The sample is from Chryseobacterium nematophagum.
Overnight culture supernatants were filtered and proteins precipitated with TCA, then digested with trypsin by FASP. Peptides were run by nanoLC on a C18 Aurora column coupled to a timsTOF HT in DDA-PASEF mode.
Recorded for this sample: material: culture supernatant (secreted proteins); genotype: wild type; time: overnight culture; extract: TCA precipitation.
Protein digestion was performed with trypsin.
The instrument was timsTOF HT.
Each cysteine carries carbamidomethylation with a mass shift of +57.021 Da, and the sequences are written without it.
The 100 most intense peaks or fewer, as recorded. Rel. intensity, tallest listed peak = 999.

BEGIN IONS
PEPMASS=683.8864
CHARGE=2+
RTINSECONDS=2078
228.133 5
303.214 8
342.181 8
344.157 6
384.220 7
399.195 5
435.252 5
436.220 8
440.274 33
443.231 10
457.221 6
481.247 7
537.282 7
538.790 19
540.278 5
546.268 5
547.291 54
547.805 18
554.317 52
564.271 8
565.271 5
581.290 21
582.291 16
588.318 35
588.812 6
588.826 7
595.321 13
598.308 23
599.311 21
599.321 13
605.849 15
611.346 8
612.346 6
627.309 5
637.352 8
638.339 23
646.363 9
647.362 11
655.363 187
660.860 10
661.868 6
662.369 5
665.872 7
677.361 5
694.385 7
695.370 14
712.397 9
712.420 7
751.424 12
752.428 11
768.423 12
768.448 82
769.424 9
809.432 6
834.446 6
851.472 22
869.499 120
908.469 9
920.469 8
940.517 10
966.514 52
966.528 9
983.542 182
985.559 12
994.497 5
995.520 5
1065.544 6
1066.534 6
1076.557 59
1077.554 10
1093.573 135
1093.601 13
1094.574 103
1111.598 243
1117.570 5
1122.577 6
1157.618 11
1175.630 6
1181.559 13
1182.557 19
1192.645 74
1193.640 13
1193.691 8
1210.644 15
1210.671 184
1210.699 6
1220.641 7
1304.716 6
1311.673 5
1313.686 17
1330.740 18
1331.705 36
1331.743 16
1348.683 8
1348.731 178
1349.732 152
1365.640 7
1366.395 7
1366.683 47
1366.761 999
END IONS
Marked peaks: y(2) +KR = 303.214 | y(3) +H = 440.274 | y(4) +N = 554.317 | y(5) +T = 655.363 | y(6) +I = 768.448 | y(7) +T = 869.499 | y(7)^2+ = 435.252 | y(8) +N = 983.542 | y(9) +Q = 1111.598 | y(10) +V = 1210.671 | b(6) = 599.321 | b(7) +I = 712.397 | b(11) = 1192.645 | y(5)-H2O = 637.352 | y(5)-NH3 = 638.339 | y(6)-NH3 = 751.424 | y(8)-NH3 = 966.514 | y(11)-H2O^2+ = 646.363 | b(5)-NH3 = 481.247 | b(7)-H2O = 694.385 | b(7)-NH3 = 695.370 | b(11)-NH3 = 1175.630 | b(11)-NH3^2+ = 588.318 | precursor = 1366.761 | internal-VQ = 228.133 | internal-VQN = 342.181 | internal-QNT = 344.157 | b(11)-NH3^2+ iso1 = 588.826 | y(6)-NH3 iso1 = 752.428 | b(11) iso1 = 1193.640
Ranking: {"GVVQNTITNHKR": "99%"}
Modifications: none
Chemical formula: C57H99N21O18
Calculated mass: 1365.7477 Da
Error: +7.7 ppm
Intensity explained: 64%
Protein: RHS repeat-associated core domain-containing protein (D1632_15395, A0A3M7L9P9)
Residues: 464-475
Species: Chryseobacterium nematophagum
Order taken from the database: G1-V2